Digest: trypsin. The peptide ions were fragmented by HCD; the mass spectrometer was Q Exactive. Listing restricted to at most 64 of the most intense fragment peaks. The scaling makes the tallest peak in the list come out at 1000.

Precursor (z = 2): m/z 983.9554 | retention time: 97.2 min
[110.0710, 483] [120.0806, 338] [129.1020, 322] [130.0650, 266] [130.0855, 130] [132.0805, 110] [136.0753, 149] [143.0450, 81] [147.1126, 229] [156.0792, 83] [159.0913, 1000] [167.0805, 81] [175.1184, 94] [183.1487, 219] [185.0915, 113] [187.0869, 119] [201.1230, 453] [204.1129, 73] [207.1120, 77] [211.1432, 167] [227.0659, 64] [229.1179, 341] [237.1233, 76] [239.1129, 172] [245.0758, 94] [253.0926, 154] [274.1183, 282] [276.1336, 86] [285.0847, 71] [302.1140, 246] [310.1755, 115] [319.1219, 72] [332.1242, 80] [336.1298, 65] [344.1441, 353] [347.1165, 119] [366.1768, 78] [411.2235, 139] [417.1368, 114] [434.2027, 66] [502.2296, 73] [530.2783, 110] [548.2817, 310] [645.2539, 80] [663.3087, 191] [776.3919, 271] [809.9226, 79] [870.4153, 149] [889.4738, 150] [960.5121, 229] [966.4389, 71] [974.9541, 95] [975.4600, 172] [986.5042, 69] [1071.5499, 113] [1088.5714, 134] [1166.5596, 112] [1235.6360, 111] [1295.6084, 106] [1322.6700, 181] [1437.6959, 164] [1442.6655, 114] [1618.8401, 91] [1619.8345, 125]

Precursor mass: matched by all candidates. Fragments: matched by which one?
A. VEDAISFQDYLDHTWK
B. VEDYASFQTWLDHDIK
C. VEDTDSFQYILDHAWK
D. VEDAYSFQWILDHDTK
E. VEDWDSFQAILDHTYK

Option E, VEDWDSFQAILDHTYK. A count of matched b and y ions gives 3 for A, 3 for B, 3 for C, 3 for D and 15 for E.

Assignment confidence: 99%
What each peak is:
* 110.07 = immonium H
* 120.08 = immonium F
* 129.10 = y1-18
* 130.09 = y1-17
* 136.08 = immonium Y
* 147.11 = y1
* 159.09 = immonium W
* 201.12 = a2
* 227.07 = internal ED-18
* 229.12 = b2
* 239.11 = internal HT
* 245.08 = internal ED
* 253.09 = internal DH
* 274.12 = internal DW-28
* 276.13 = internal FQ
* 302.11 = internal DW
* 310.18 = y2
* 344.14 = b3
* 366.18 = internal LDH
* 411.22 = y3
* 417.14 = internal DWD
* 434.20 = internal SFQA
* 548.28 = y4
* 645.25 = b5
* 663.31 = y5
* 776.39 = y6
* 889.47 = y7
* 960.51 = y8
* 974.95 = p-18^2
* 975.46 = p-18^2+i
* 1071.55 = y9-17
* 1088.57 = y9
* 1235.64 = y10
* 1322.67 = y11
* 1437.70 = y12